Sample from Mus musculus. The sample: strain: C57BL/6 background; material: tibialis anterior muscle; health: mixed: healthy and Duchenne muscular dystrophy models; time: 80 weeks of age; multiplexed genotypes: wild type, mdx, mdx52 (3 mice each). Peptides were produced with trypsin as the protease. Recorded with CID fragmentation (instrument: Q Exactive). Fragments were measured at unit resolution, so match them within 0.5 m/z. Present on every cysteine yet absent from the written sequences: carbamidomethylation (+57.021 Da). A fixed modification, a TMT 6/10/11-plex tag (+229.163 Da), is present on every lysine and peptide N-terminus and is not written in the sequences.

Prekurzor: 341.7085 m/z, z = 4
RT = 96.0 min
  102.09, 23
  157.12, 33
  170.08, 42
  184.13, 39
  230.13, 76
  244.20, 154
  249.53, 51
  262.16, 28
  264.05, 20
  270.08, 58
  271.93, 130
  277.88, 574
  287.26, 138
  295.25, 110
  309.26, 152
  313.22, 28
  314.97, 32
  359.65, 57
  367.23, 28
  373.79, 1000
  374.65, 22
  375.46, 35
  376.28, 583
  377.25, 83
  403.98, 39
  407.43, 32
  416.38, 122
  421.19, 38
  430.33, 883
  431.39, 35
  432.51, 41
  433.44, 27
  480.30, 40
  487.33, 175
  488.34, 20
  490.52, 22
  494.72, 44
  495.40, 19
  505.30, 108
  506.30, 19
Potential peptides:
1. HIHELEK, probability 0.90
PTMs: only the fixed ones | Formula: C56[13C]8H104N14[15N]2O16 | Monoisotopic mass: 1362.8025 Da | Precursor mass error: +1.7 ppm | Matched intensity: 63% | Bonds covered: 6 of 6 | Measured neutral mass: 1362.805 Da | Residues the ladder does not order: none
What each peak is: b5³⁺ 287.26 | b3²⁺ 309.26 | b1 367.23 | b4²⁺ 373.79 | y1 376.28 | y1 isotope 377.25 | b5²⁺ 430.33 | b2 480.30 | y2-H2O 487.33 | y2-H2O isotope 488.34 | b6²⁺ 494.72 | y2 505.30 | y2 isotope 506.30